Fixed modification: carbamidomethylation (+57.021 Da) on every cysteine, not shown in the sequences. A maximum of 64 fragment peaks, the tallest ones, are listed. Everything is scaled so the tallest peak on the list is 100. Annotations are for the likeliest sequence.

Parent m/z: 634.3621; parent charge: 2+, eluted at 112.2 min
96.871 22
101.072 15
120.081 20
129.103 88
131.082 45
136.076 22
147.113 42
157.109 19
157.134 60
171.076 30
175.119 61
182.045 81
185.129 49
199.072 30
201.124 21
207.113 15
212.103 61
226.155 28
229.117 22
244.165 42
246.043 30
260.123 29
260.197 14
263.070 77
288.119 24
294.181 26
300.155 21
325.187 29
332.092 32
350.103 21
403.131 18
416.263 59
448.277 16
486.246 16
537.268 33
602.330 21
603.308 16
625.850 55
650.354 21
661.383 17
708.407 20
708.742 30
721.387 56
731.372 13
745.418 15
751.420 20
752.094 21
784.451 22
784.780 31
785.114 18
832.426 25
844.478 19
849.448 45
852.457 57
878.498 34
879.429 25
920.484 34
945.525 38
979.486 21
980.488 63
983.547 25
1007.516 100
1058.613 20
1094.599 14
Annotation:
| m/z | ion |
|---|---|
| 175.119 | y1 |
| 416.263 | y3 |
| 983.547 | y8 |
| 852.457 | b7 |
| 157.109 | y1-H2O |
| 1094.599 | y9-NH3 |
| 625.850 | p-NH3++ |
| 101.072 | imm(Q) |
Peptide: RQPLELDLQR (fairly high, 90%)
Elemental formula: C54H94N18O17
Calculated monoisotopic mass: 1266.7044 Da
Intensity explained: 14%
Bonds covered: 3 of 9
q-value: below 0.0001
Stretches of unproven order: R1-Q2, P3-D7, L8-Q9
Probably mixed in: DM(+15.99)SAQALNEFK (2+), giving y1 147.113, b2 263.070, y2 294.181, b3 350.103, y4 537.268, y5 650.354, y6 721.387, y7 849.448, y8 920.484, y9 1007.516

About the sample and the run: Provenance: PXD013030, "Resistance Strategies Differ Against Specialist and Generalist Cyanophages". Recorded for this sample: organism: Synechococcus; treatment: cyanophage infection. Digested with trypsin. Acquired on Q Exactive with HCD.